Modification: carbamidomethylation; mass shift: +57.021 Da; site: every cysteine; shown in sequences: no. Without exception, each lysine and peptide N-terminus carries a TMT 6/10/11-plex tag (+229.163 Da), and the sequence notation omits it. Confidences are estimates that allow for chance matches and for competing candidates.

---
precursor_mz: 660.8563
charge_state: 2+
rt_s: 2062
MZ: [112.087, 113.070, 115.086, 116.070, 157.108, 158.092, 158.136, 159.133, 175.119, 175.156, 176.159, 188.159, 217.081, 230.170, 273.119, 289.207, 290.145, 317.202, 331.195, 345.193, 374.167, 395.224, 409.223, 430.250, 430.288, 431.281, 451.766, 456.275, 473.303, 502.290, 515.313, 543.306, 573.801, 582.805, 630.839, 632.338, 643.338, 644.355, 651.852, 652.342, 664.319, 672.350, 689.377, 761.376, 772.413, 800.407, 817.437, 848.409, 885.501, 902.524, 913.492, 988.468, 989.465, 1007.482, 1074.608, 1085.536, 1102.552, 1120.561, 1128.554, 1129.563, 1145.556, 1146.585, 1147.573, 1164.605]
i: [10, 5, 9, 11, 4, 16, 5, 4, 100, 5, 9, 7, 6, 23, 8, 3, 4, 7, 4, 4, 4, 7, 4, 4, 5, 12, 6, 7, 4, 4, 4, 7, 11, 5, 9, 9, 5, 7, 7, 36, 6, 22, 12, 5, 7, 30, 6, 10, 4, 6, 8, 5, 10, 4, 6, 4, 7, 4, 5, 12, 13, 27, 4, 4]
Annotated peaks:
| m/z | ion |
|---|---|
| 175.119 | y1 +R |
| 290.145 | y2 +D |
| 632.338 | y5 +QLT |
| 761.376 | y6 +E |
| 848.409 | y7 +S |
| 317.202 | b1 +S |
| 473.303 | b2 +R |
| 689.377 | b4 +SE |
| 345.193 | b4^2 |
| 817.437 | b5 +Q |
| 409.223 | b5^2 |
| 1146.585 | b8 +LTD |
| 573.801 | b8^2 |
| 157.108 | y1-H2O |
| 158.092 | y1-NH3 |
| 273.119 | y2-NH3 |
| 374.167 | y3-NH3 |
| 456.275 | b2-NH3 |
| 543.306 | b3-NH3 |
| 672.350 | b4-NH3 |
| 800.407 | b5-NH3 |
| 913.492 | b6-NH3 |
| 1129.563 | b8-NH3 |
| 289.207 | a1 |
| 651.852 | parent-H2O^2 |
| 652.342 | parent-NH3^2 |
| 217.081 | internal SE |
| 112.087 | imm R-NH3 |
| 230.170 | cleaved tag |
Peptide: SRSEQLTDR (99%)
Modifications: only the fixed ones
Explained intensity: 66%
Protein: Glycerol-3-phosphate dehydrogenase, mitochondrial (GPD2, P43304)
Protein positions: 607-615
Stretches of unproven order: L6-T7

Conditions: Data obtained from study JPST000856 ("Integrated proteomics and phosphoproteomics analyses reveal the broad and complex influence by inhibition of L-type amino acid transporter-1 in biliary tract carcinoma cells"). Sample: Homo sapiens. Sample details: strain: KKU-100; material: biliary tract cancer cells; extract: whole proteome. The digest was prepared with trypsin. Mass spectrometer: Q Exactive.